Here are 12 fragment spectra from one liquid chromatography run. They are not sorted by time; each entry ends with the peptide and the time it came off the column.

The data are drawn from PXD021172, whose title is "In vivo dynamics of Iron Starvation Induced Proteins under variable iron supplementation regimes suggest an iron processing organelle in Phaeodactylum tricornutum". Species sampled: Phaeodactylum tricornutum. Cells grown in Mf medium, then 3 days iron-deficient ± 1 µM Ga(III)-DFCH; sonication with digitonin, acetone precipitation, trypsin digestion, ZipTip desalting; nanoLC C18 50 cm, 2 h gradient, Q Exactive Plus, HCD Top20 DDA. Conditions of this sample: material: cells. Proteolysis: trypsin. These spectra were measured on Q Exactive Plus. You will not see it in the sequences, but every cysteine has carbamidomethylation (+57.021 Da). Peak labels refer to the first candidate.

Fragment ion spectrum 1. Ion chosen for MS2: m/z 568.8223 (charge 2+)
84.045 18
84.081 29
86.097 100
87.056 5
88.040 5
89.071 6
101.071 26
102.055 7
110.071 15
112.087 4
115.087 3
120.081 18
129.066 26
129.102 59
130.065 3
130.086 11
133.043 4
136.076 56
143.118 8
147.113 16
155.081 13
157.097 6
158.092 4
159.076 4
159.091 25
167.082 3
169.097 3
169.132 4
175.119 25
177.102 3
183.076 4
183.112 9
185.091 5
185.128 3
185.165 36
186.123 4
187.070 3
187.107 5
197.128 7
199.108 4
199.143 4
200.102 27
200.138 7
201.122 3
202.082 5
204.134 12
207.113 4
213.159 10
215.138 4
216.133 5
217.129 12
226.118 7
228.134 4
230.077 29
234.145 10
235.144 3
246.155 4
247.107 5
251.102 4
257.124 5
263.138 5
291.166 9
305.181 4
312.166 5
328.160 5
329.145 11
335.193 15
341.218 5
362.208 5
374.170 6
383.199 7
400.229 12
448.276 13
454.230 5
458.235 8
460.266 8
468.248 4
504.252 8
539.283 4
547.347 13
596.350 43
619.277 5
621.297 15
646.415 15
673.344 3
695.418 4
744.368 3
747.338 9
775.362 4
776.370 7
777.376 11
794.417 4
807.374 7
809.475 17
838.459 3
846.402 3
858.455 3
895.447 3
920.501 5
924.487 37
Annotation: [(84.045, "imm(Q-NH3)"), (84.081, "imm(K-NH3)"), (86.097, "imm(L/I)"), (101.071, "a2+"), (129.066, "b2+"), (129.102, "y1-H2O+"), (130.086, "y1-NH3+"), (136.076, "imm(Y)"), (147.113, "y1+"), (200.102, "b3+"), (216.133, "y2-H2O+"), (234.145, "y2+"), (257.124, "int GAQ"), (328.160, "b4+"), (335.193, "y3+"), (362.208, "int YVV"), (448.276, "y4+"), (460.266, "y8-H2O++"), (547.347, "y5+"), (646.415, "y6+"), (809.475, "y7+"), (920.501, "y8-NH3+")]
Top candidate: AGAQYVVLTSK
Confidence: near certain
Not ruled out: nothing close
RT: 31.5 min

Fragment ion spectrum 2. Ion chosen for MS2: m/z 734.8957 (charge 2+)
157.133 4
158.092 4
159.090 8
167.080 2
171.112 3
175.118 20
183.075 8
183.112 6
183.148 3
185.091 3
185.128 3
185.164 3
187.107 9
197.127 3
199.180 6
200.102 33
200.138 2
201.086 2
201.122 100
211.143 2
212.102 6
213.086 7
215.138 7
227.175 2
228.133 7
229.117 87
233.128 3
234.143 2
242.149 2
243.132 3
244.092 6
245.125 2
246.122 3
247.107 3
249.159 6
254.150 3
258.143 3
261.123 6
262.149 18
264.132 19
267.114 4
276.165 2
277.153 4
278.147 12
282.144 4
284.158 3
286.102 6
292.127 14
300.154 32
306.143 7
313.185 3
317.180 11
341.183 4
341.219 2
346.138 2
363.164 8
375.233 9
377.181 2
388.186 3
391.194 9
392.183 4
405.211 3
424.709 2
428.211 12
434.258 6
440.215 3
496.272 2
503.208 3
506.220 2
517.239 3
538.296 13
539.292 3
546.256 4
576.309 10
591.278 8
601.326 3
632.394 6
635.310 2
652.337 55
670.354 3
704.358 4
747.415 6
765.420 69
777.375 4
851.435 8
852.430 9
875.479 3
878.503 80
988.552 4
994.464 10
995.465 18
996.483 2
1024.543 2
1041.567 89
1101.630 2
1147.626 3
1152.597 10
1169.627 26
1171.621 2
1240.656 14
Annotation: [(157.133, "int LA-CO"), (158.092, "y1-NH3+"), (175.118, "y1+"), (185.128, "int LA"), (199.180, "int LI-CO"), (200.102, "int AQ"), (200.138, "int IN-CO"), (201.122, "a2+"), (227.175, "int LI"), (228.133, "int IN"), (229.117, "b2+"), (245.125, "y2-NH3+"), (249.159, "int YL-CO"), (262.149, "y2+"), (264.132, "int QY-CO"), (277.153, "int YL"), (282.144, "b3-H2O+"), (292.127, "int QY"), (300.154, "b3+"), (313.185, "int LAQ"), (341.219, "int LIN"), (363.164, "int AQY"), (375.233, "y3+"), (391.194, "int INY"), (405.211, "int QYL"), (428.211, "b4+"), (538.296, "y4+"), (576.309, "y9-H2O++"), (591.278, "b5+"), (635.310, "y5-NH3+"), (652.337, "y5+"), (704.358, "b6+"), (747.415, "y6-H2O+"), (765.420, "y6+"), (878.503, "y7+"), (1024.543, "y8-NH3+"), (1041.567, "y8+"), (1152.597, "y9-NH3+"), (1169.627, "y9+"), (1240.656, "y10+")]
Top candidate: DLAQYLINYISR
Confidence: near certain
Not ruled out: nothing close
RT: 86.9 min

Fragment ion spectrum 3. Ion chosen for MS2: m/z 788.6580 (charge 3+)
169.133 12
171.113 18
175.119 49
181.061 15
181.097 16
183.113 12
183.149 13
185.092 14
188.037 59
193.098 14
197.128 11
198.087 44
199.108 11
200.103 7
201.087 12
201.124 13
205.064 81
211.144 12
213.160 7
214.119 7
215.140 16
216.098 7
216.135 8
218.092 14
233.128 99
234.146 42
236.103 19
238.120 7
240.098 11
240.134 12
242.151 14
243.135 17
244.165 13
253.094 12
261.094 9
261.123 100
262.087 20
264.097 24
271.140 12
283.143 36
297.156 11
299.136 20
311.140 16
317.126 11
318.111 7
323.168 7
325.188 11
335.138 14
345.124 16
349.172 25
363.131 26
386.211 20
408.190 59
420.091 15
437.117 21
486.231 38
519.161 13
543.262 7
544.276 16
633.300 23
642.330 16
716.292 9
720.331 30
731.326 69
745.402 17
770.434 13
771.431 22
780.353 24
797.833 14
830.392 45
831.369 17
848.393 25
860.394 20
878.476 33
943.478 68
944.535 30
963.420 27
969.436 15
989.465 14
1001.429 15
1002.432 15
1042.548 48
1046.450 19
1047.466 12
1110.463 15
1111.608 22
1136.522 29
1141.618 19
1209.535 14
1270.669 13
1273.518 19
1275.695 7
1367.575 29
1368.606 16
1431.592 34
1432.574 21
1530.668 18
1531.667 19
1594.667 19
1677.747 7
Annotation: [(198.087, "b3-CH4SO+"), (205.064, "b2+"), (216.135, "y2-H2O+"), (234.146, "y2+"), (262.087, "b3+"), (299.136, "b4-CH4SO+"), (335.138, "a4+"), (345.124, "b4-H2O+"), (349.172, "y3+"), (363.131, "b4+"), (408.190, "int PYF"), (486.231, "y4+"), (633.300, "y5+"), (716.292, "y12++"), (720.331, "y6+"), (797.833, "y13++"), (830.392, "y7-H2O+"), (831.369, "y7-NH3+"), (848.393, "y7+"), (963.420, "y8+"), (1001.429, "y16++"), (1110.463, "y9+"), (1273.518, "y10+"), (1431.592, "y12+"), (1594.667, "y13+")]
Top candidate: GM[+15.9949]GTPYFYGTYM[+15.9949]DQSFHDSK
Confidence: near certain
Not ruled out: nothing close
RT: 42.0 min

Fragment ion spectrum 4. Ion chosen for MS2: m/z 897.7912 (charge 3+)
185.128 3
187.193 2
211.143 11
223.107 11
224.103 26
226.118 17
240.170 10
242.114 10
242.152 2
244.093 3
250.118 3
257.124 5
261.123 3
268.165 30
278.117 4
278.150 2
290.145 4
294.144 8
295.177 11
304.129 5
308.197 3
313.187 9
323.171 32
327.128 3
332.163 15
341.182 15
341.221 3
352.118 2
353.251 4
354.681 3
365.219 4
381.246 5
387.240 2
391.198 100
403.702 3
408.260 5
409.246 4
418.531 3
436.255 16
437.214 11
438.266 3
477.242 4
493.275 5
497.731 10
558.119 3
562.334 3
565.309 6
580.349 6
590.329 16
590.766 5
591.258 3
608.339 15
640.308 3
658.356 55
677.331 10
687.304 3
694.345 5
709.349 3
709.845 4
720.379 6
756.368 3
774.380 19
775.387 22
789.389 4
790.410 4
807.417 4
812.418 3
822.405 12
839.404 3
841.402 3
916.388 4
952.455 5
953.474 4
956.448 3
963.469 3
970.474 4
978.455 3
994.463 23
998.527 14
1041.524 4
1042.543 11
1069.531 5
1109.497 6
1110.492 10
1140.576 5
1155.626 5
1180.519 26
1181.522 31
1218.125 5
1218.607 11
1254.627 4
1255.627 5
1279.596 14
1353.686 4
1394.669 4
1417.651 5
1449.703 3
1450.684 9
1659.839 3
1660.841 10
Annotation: [(185.128, "b2+"), (223.107, "y2+"), (224.103, "int PGS-H2O"), (226.118, "int PAG"), (242.114, "int PGS"), (268.165, "b3-CH4SO+"), (294.144, "y3+"), (332.163, "b3+"), (341.182, "int PGSV"), (365.219, "int PGLP"), (391.198, "y4+"), (436.255, "int PGLPA"), (493.275, "int PGLPAG"), (658.356, "y7+"), (720.379, "b7+"), (789.389, "b8-H2O+"), (807.417, "b8+"), (952.455, "b9-H2O+"), (970.474, "b9+"), (998.527, "y11+"), (1069.531, "b10+"), (1140.576, "b11+"), (1254.627, "b12+"), (1255.627, "b12+ iso1"), (1353.686, "b13-CH4SO+")]
Top candidate: LAM[+15.9949]LGFASYVANYYIPGSVPGLPAGF
Confidence: near certain
Not ruled out: nothing close
RT: 102.7 min

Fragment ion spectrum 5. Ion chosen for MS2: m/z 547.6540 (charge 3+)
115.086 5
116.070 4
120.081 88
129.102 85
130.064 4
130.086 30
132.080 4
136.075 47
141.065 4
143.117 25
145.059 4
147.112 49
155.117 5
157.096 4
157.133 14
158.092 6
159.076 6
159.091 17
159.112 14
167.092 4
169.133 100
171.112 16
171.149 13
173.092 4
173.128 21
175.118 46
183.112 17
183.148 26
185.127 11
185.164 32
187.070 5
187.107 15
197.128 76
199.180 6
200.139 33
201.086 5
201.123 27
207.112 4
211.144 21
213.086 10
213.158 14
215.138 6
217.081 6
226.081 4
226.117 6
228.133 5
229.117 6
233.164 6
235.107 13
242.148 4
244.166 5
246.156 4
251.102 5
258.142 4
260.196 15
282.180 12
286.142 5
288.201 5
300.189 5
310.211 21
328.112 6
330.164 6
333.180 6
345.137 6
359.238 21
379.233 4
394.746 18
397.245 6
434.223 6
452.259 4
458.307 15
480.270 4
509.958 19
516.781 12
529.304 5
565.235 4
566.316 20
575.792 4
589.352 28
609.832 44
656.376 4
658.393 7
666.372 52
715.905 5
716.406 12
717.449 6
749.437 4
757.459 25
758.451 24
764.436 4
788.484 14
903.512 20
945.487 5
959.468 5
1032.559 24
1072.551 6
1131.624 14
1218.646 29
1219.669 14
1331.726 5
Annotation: [(129.102, "y1-H2O+"), (130.086, "y1-NH3+"), (147.112, "y1+"), (183.148, "a2+"), (211.144, "b2+"), (260.196, "y2+"), (282.180, "int VIS-H2O"), (300.189, "int VIS"), (310.211, "b3+"), (330.164, "int SEI"), (394.746, "y7++"), (397.245, "int PVIS"), (452.259, "y8++"), (509.958, "y14+++"), (516.781, "y9++"), (566.316, "y10++"), (589.352, "y5+"), (609.832, "y11++"), (666.372, "y12++"), (715.905, "y13++"), (717.449, "y6+"), (764.436, "y14++"), (788.484, "y7+"), (903.512, "y8+"), (1032.559, "y9+"), (1131.624, "y10+"), (1218.646, "y11+"), (1331.726, "y12+")]
Top candidate: IPVISVEDAKSEILK
Confidence: near certain
Not ruled out: nothing close
RT: 51.7 min

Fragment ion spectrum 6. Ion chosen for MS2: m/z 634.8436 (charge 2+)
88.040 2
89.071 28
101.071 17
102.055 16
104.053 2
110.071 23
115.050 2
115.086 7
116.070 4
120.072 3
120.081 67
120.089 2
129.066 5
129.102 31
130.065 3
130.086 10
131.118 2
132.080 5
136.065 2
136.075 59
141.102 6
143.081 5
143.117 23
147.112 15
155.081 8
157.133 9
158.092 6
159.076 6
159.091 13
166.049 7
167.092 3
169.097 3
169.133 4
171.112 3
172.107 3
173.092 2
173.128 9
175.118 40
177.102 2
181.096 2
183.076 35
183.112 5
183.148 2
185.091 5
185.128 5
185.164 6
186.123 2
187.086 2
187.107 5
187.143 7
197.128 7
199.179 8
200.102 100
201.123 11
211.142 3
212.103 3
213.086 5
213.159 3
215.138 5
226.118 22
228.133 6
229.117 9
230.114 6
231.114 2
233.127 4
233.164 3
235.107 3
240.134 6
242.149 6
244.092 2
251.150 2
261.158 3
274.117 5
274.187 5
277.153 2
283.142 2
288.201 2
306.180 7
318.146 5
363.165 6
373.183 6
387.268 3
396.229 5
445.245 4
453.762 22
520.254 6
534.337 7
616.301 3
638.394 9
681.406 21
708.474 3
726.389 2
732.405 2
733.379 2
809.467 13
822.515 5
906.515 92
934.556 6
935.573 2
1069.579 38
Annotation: [(101.071, "imm(Q)"), (120.081, "imm(F)"), (136.075, "imm(Y)"), (158.092, "y1-NH3+"), (172.107, "a2+"), (175.118, "y1+"), (183.076, "b2-NH3+"), (185.164, "int LV-CO"), (200.102, "b2+"), (213.159, "int LV"), (226.118, "int PQ"), (233.164, "int FL-CO"), (261.158, "int FL"), (274.187, "y2+"), (363.165, "b3+"), (373.183, "int PQF"), (387.268, "y3+"), (445.245, "y7-NH3++"), (453.762, "y7++"), (520.254, "int PQFF"), (534.337, "y4+"), (681.406, "y5+"), (732.405, "int PQFFLV"), (809.467, "y6+"), (906.515, "y7+"), (1069.579, "y8+")]
Top candidate: AQYPQFFLVR
Confidence: near certain
Not ruled out: nothing close
RT: 59.8 min

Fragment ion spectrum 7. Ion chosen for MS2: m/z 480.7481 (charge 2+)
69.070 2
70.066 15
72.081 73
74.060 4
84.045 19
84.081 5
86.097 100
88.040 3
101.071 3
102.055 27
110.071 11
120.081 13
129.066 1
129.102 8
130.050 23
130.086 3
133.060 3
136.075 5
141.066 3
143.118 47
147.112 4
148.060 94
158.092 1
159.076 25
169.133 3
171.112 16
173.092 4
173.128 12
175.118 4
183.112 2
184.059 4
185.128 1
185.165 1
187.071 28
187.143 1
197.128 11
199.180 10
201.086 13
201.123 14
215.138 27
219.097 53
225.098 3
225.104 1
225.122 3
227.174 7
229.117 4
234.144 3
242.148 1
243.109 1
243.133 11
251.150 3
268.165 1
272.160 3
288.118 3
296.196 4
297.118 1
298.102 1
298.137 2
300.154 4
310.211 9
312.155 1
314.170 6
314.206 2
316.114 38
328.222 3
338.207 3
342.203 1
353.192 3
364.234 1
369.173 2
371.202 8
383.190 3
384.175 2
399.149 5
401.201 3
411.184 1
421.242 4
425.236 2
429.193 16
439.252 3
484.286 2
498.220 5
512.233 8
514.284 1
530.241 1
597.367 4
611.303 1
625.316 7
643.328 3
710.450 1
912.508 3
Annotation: [(72.081, "imm(V)"), (74.060, "imm(T)"), (84.045, "imm(E-H2O)"), (86.097, "imm(L/I)"), (88.040, "a1+"), (102.055, "imm(E)"), (130.050, "y1-H2O+"), (148.060, "y1+"), (159.076, "a2+"), (173.128, "int TV-CO"), (183.112, "int TV-H2O"), (187.071, "b2+"), (187.143, "int LT-CO"), (197.128, "int LT-H2O"), (199.180, "int LL-CO"), (201.086, "y2-H2O+"), (201.123, "int TV"), (215.138, "int LT"), (219.097, "y2+"), (225.122, "int EL-H2O"), (227.174, "int LL"), (243.133, "int EL"), (272.160, "int TVA"), (288.118, "a3+"), (296.196, "int LTV-H2O"), (298.102, "b3-H2O+"), (300.154, "y3-H2O+"), (310.211, "int LLT-H2O"), (314.170, "int AEL"), (314.206, "int LTV"), (316.114, "b3+"), (328.222, "int LLT"), (401.201, "y4-H2O+"), (411.184, "b4-H2O+"), (429.193, "b4+"), (514.284, "y5-H2O+"), (625.316, "b6-H2O+"), (643.328, "b6+")]
Top candidate: DAELLTVAE
Confidence: near certain
Not ruled out: nothing close
Likely interfering peptide: AVEILSDILLHSK [z=3] - y1+ 147.112, b2+ 171.112, y2+ 234.144, y3+ 371.202, y4+ 484.286, y5+ 597.367, y6+ 710.450, y8+ 912.508
RT: 60.6 min

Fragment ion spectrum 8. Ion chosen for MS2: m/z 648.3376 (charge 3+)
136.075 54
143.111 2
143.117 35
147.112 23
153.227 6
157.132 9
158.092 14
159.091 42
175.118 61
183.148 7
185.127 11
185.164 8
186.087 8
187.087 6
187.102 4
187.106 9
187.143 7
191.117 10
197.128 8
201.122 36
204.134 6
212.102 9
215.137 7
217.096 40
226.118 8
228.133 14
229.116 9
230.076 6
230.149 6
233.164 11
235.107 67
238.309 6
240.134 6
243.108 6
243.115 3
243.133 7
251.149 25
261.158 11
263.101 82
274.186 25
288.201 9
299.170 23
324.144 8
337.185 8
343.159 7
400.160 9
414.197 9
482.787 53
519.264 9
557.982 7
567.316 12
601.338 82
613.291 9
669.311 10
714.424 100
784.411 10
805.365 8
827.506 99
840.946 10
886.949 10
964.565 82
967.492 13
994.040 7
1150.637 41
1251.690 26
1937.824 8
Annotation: [(157.132, "int AL-CO"), (158.092, "y1-NH3+"), (159.091, "imm(W)"), (175.118, "y1+"), (185.127, "int AL"), (186.087, "int NA"), (201.122, "int DL-CO"), (228.133, "int LN"), (229.116, "int DL"), (235.107, "a2+"), (243.108, "int GNA"), (251.149, "int HL"), (263.101, "b2+"), (288.201, "y2+"), (299.170, "int LNA"), (324.144, "int WH"), (343.159, "int DLN"), (414.197, "int DLNA"), (482.787, "y9++"), (567.316, "y10-NH3++"), (601.338, "y6+"), (714.424, "y7+"), (784.411, "y14++"), (827.506, "y8+"), (840.946, "y15++"), (964.565, "y9+"), (1150.637, "y10+"), (1251.690, "y11+")]
Top candidate: FDLNAMTWHLLGNAALR
Confidence: near certain
Not ruled out: nothing close
RT: 75.3 min

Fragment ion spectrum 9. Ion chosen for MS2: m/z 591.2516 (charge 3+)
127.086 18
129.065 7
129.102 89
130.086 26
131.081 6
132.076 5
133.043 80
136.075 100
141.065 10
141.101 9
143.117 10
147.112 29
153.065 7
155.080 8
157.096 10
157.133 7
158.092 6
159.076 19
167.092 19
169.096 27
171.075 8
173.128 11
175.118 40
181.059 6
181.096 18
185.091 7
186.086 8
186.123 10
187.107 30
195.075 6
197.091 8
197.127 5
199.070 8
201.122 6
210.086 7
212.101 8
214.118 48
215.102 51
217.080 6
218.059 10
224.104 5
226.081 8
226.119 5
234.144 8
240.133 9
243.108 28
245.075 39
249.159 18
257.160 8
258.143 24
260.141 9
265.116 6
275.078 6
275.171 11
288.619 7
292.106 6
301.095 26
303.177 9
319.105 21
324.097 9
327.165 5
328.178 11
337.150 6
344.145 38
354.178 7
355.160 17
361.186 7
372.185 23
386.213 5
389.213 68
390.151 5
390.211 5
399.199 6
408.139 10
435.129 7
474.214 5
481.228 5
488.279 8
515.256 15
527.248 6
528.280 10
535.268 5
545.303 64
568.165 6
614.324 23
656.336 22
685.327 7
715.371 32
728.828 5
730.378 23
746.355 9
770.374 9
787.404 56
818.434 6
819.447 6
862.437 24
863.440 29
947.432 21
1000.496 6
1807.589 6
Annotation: [(129.102, "y1-H2O+"), (130.086, "y1-NH3+"), (133.043, "imm(C(cam))"), (136.075, "imm(Y)"), (147.112, "y1+"), (187.107, "a2+"), (197.091, "b2-H2O+"), (215.102, "b2+"), (243.108, "int GGQ"), (257.160, "y2-H2O+"), (258.143, "y2-NH3+"), (275.078, "int CGG"), (275.171, "y2+"), (301.095, "int CGT-H2O"), (319.105, "int CGT"), (344.145, "b3+"), (372.185, "y3-NH3+"), (389.213, "y3+"), (399.199, "int QGVN"), (408.139, "int DEY"), (474.214, "y9++"), (488.279, "y4+"), (528.280, "y5-NH3+"), (545.303, "y5+"), (568.165, "int DEYC"), (656.336, "y6-NH3+"), (730.378, "y7+"), (770.374, "y8-NH3+"), (787.404, "y8+"), (947.432, "y9+")]
Top candidate: VDEYCGTCGGQGVNQK
Confidence: near certain
Not ruled out: nothing close
RT: 18.5 min

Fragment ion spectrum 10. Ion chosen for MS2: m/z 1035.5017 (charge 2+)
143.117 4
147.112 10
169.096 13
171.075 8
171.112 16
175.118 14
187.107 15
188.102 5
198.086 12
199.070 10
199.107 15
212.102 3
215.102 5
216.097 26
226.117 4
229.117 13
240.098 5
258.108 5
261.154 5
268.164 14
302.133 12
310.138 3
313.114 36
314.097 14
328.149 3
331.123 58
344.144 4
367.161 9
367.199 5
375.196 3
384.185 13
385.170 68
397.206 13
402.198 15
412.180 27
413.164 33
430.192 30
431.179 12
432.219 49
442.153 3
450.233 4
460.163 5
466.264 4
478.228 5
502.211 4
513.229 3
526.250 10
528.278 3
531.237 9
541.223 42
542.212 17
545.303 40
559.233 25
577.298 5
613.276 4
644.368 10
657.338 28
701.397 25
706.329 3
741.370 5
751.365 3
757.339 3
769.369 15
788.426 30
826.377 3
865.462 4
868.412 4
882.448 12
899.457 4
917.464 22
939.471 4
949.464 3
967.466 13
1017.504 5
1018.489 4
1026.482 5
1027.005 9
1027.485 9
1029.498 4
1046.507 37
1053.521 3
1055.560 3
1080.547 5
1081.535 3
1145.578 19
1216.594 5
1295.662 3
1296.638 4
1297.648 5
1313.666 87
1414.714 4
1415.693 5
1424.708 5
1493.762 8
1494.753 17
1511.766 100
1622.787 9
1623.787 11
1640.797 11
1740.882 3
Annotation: [(143.117, "int AV-CO"), (147.112, "y1+"), (169.096, "int PA"), (171.112, "int AV"), (187.107, "int DV-CO"), (188.102, "a2+"), (198.086, "b2-H2O+"), (199.070, "b2-NH3+"), (199.107, "int PT"), (215.102, "int DV"), (216.097, "b2+"), (229.117, "int VE"), (261.154, "y2+"), (268.164, "int PAV"), (302.133, "int SDV"), (310.138, "int EPT-H2O"), (313.114, "b3-H2O+"), (314.097, "b3-NH3+"), (328.149, "int EPT"), (331.123, "b3+"), (344.144, "int DVE"), (367.199, "int PTPA"), (375.196, "y3+"), (397.206, "int PAVE"), (402.198, "a4+"), (412.180, "b4-H2O+"), (413.164, "b4-NH3+"), (430.192, "b4+"), (431.179, "int SDVE"), (432.219, "y4+"), (466.264, "int PTPAV"), (526.250, "int PAVEE"), (528.278, "y5-NH3+"), (531.237, "a5+"), (541.223, "b5-H2O+"), (542.212, "b5-NH3+"), (545.303, "y5+"), (559.233, "b5+"), (613.276, "int PAVEES"), (644.368, "y6+"), (657.338, "y13++"), (701.397, "y7+"), (757.339, "b7+"), (788.426, "y8+"), (899.457, "y9-H2O+"), (917.464, "y9+"), (1026.482, "precursor-H2O++"), (1046.507, "y10+"), (1145.578, "y11+"), (1295.662, "y13-H2O+"), (1296.638, "y13-NH3+"), (1297.648, "y13-NH3+ iso1"), (1313.666, "y13+"), (1414.714, "y14+"), (1493.762, "y15-H2O+"), (1494.753, "y15-NH3+"), (1511.766, "y15+"), (1622.787, "y16-H2O+"), (1623.787, "y16-NH3+"), (1640.797, "y16+")]
Top candidate: QSDVEPTPAVEESGVIGNNK
Confidence: near certain
Not ruled out: nothing close
RT: 38.4 min

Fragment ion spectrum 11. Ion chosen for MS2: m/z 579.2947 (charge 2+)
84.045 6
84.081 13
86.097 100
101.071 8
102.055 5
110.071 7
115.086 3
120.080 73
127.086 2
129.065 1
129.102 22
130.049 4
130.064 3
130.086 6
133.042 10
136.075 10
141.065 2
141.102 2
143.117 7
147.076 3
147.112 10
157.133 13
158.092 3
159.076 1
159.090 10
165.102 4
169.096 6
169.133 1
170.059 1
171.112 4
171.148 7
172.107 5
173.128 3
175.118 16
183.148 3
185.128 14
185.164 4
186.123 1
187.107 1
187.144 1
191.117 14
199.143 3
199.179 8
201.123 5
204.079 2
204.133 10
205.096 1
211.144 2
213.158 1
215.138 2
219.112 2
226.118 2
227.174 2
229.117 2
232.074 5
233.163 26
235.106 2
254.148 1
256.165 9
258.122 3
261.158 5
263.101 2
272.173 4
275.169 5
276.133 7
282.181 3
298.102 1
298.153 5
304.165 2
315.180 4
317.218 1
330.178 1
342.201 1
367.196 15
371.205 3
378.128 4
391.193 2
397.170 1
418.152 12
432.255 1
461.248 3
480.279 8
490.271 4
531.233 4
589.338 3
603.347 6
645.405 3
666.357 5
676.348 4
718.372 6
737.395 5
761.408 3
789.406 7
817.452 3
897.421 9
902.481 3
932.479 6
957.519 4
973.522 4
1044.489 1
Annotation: [(84.081, "imm(K-NH3)"), (86.097, "imm(L/I)"), (120.080, "imm(F)"), (129.102, "y1-H2O+"), (130.086, "y1-NH3+"), (133.042, "imm(C(cam))"), (136.075, "imm(Y)"), (147.112, "y1+"), (159.090, "imm(W)"), (186.123, "y2-H2O+"), (187.107, "y2-NH3+"), (204.079, "int CA-CO"), (204.133, "y2+"), (232.074, "int CA"), (233.163, "a2+"), (258.122, "int AW"), (261.158, "b2+"), (367.196, "y3+"), (371.205, "int AWL"), (418.152, "int CAW"), (480.279, "y4+"), (531.233, "int CAWL"), (666.357, "y5+"), (737.395, "y6+"), (897.421, "y7+"), (1044.489, "y8+")]
Top candidate: LFCAWLYGK
Confidence: near certain
Not ruled out: nothing close
RT: 58.3 min

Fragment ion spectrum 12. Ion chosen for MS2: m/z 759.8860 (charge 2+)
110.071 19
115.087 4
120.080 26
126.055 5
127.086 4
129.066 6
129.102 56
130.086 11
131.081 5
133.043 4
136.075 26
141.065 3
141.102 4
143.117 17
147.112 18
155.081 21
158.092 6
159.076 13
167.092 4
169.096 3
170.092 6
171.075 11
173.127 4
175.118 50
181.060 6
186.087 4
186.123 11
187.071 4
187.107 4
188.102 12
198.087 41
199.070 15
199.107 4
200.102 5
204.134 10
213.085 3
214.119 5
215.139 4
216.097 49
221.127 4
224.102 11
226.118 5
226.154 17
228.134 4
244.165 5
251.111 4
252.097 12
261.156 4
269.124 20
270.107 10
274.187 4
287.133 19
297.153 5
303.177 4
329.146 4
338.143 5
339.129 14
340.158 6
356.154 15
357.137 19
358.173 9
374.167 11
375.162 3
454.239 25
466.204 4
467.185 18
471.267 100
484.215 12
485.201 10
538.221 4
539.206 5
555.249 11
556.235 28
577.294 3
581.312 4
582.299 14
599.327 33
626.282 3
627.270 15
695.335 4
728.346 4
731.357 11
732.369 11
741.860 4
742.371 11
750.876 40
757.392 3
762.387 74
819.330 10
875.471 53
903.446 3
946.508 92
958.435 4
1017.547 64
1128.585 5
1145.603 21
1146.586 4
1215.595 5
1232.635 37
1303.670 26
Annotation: [(131.081, "int SA-CO"), (136.075, "imm(Y)"), (141.065, "int SA-H2O"), (141.102, "int PA-CO"), (158.092, "y1-NH3+"), (159.076, "int SA"), (169.096, "int PA"), (175.118, "y1+"), (188.102, "a2+"), (198.087, "b2-H2O+"), (199.070, "b2-NH3+"), (200.102, "int QA"), (216.097, "b2+"), (226.118, "int QP"), (269.124, "b3-H2O+"), (270.107, "b3-NH3+"), (287.133, "b3+"), (297.153, "int QPA"), (303.177, "y2+"), (356.154, "b4-H2O+"), (357.137, "b4-NH3+"), (358.173, "int ASQA"), (374.167, "b4+"), (454.239, "y4-NH3+"), (471.267, "y4+"), (484.215, "b5-H2O+"), (485.201, "b5-NH3+"), (555.249, "b6-H2O+"), (556.235, "b6-NH3+"), (582.299, "y5-NH3+"), (599.327, "y5+"), (626.282, "b7-H2O+"), (627.270, "b7-NH3+"), (750.876, "precursor-H2O++"), (762.387, "y6+"), (875.471, "y7+"), (946.508, "y8+"), (1017.547, "y9+"), (1128.585, "y10-NH3+"), (1145.603, "y10+"), (1232.635, "y11+"), (1303.670, "y12+")]
Top candidate: QSASQAALYQPAQR
Confidence: near certain
Not ruled out: nothing close
RT: 24.6 min